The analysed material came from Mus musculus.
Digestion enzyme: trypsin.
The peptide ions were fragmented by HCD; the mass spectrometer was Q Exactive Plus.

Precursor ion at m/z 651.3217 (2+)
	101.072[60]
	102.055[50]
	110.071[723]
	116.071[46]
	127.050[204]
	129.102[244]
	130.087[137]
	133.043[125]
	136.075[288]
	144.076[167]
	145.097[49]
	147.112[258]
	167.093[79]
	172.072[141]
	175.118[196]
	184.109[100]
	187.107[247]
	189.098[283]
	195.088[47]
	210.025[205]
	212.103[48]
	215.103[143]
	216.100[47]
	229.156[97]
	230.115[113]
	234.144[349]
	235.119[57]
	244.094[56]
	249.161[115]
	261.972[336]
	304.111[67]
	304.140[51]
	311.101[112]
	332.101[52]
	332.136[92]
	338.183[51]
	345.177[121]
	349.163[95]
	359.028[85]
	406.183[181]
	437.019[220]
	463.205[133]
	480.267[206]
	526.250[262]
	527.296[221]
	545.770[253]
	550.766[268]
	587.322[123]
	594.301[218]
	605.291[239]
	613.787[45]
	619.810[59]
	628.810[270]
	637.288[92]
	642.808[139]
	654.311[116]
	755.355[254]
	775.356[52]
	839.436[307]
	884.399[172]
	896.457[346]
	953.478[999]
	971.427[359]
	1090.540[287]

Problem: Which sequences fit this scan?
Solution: [+57.0215]-GPHGGPSQPTGPR (confidence 85%) / anything else (confidence 15%)

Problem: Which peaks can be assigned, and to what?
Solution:
* 175.118 = y1
* 527.296 = y5
* 839.436 = y8
* 896.457 = y9
* 953.478 = y10
* 1090.540 = y11
* 545.770 = y11^2
* 594.301 = y12^2
* 212.103 = b2
* 349.163 = b3
* 406.183 = b4
* 463.205 = b5
* 775.356 = b8
* 184.109 = a2
* 642.808 = parent-NH3^2
* 101.072 = immonium Q
* 110.071 = immonium H